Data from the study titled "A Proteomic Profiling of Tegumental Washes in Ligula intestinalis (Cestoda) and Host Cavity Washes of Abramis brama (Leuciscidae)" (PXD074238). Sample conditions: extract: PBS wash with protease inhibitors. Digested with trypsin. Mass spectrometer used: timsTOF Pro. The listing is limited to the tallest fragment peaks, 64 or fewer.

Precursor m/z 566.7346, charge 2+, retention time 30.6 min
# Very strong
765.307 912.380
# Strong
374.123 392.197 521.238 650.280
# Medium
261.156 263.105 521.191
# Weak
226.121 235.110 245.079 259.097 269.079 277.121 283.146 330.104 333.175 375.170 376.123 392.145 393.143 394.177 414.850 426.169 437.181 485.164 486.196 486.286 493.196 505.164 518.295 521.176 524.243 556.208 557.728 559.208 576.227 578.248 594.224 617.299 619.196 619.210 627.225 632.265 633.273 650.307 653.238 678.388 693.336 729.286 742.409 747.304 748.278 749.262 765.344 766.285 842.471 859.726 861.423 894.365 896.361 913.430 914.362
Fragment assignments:
261.156,y2 +NK
392.197,y3 +M
521.238,y4 +E
650.280,y5 +E
765.307,y6 +D
912.380,y7 +F
375.170,y3-NH3
632.265,y5-H2O
747.304,y6-H2O
748.278,y6-NH3
894.365,y7-H2O
594.224,b5-H2O
557.728,precursor-H2O^2
263.105,int(FD)
392.145,int(FDE)
426.169,int(YFD)
521.191,int(FDEE)
Plausible peptides:
#1 GYFDEEMNK | 0.99
Modifications: none | Elemental formula: C49H69N11O18S | Share of listed intensity explained: 61% | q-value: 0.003